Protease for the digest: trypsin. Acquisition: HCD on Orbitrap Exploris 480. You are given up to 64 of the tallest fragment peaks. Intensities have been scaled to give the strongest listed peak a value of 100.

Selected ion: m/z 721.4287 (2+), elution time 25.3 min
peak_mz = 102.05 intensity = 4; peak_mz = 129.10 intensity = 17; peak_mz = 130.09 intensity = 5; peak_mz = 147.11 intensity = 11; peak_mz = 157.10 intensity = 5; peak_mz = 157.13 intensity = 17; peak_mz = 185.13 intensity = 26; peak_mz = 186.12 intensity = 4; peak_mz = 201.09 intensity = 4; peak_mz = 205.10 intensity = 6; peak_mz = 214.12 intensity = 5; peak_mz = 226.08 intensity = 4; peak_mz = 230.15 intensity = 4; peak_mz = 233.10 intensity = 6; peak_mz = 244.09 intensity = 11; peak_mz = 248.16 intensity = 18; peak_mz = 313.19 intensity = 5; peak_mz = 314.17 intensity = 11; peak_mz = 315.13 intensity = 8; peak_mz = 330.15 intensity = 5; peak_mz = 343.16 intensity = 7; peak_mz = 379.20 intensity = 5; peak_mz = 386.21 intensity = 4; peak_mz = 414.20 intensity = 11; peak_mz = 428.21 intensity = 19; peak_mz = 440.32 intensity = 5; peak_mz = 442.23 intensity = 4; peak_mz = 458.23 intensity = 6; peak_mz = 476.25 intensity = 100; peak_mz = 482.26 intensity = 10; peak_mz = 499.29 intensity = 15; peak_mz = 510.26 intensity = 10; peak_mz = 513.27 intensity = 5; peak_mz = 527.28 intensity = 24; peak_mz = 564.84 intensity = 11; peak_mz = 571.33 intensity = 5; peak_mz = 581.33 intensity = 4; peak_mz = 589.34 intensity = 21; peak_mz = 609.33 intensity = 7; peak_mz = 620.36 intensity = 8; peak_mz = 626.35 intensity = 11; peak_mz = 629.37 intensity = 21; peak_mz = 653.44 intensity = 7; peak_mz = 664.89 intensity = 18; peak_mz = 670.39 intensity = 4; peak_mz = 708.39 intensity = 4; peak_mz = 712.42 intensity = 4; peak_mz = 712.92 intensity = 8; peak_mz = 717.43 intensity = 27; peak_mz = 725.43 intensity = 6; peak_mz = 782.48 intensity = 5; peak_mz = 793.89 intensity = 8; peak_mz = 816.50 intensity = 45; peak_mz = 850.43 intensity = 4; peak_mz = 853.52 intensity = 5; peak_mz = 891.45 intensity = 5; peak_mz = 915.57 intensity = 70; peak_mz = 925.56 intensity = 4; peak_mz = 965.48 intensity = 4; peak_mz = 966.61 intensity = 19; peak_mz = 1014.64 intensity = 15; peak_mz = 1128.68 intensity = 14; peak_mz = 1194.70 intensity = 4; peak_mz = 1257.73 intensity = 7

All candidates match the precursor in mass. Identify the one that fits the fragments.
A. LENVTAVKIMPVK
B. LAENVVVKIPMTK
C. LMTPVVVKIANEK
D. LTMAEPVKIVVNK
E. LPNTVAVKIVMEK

The peptide is LAENVVVKIPMTK (B). A count of matched b and y ions gives 2 for A, 22 for B, 2 for C, 2 for D and 2 for E.

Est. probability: 0.99
Fragment assignments: {"147.11": "y1", "248.16": "y2", "379.20": "y3", "476.25": "y4", "589.34": "y5", "717.43": "y6", "816.50": "y7", "915.57": "y8", "1014.64": "y9", "1128.68": "y10", "564.84": "y10(2+)", "1257.73": "y11", "629.37": "y11(2+)", "664.89": "y12(2+)", "185.13": "b2", "314.17": "b3", "428.21": "b4", "527.28": "b5", "626.35": "b6", "853.52": "b8", "966.61": "b9", "1194.70": "b11", "129.10": "y1-18", "130.09": "y1-17", "230.15": "y2-18", "571.33": "y5-18", "620.36": "y11-18(2+)", "510.26": "b5-17", "609.33": "b6-17", "708.39": "b7-17", "157.13": "a2", "499.29": "a5", "712.42": "parent-18(2+)", "712.92": "parent-17(2+)", "186.12": "internal NV-28", "201.09": "internal AE", "205.10": "internal MT-28", "214.12": "internal NV", "226.08": "internal EN-18", "233.10": "internal MT", "244.09": "internal EN", "313.19": "internal NVV", "315.13": "internal AEN", "330.15": "internal PMT", "343.16": "internal ENV", "414.20": "internal AENV", "440.32": "internal VVKI", "442.23": "internal ENVV", "102.05": "imm E"}